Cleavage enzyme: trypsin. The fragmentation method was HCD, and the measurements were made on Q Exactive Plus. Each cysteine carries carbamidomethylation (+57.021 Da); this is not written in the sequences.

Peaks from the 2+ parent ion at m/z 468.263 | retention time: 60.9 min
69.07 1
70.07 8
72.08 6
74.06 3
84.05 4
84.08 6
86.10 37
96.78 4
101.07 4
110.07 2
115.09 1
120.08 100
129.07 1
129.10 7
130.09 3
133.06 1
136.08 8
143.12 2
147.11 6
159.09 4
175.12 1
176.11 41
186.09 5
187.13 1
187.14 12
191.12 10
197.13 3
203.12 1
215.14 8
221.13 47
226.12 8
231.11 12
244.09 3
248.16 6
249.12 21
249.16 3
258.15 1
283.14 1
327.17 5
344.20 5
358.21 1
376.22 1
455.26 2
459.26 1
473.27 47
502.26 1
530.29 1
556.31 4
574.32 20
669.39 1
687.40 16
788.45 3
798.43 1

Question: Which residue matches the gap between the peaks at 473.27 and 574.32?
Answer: Gap 101.05: threonine (T), residue mass 101.05.

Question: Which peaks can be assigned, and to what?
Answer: 147.11 y1 +K, 248.16 y2 +T, 376.22 y3 +Q, 473.27 y4 +P, 574.32 y5 +T, 687.40 y6 +I, 788.45 y7 +T, 249.12 b2 +FT, 129.10 y1-H2O, 130.09 y1-NH3, 358.21 y3-H2O, 455.26 y4-H2O, 556.31 y5-H2O, 669.39 y6-H2O, 231.11 b2-H2O, 344.20 b3-H2O, 221.13 a2, 459.26 precursor-H2O++, 187.14 int(TI-CO), 197.13 int(TI-H2O), 215.14 int(TI), 226.12 int(PQ), 327.17 int(TPQ), 70.07 imm(P), 74.06 imm(T), 84.05 imm(Q-NH3), 84.08 imm(K-NH3), 86.10 imm(L/I), 101.07 imm(Q), 120.08 imm(F)

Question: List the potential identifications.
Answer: FTITPQTK
Estimated confidence: 0.99
Runners-up: none

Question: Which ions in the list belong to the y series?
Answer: y1, y2, y3, y4, y5, y6 and y7.

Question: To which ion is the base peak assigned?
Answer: For m/z 120.08, the assignment is imm(F): the immonium ion of phenylalanine.

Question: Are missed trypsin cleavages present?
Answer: There are none.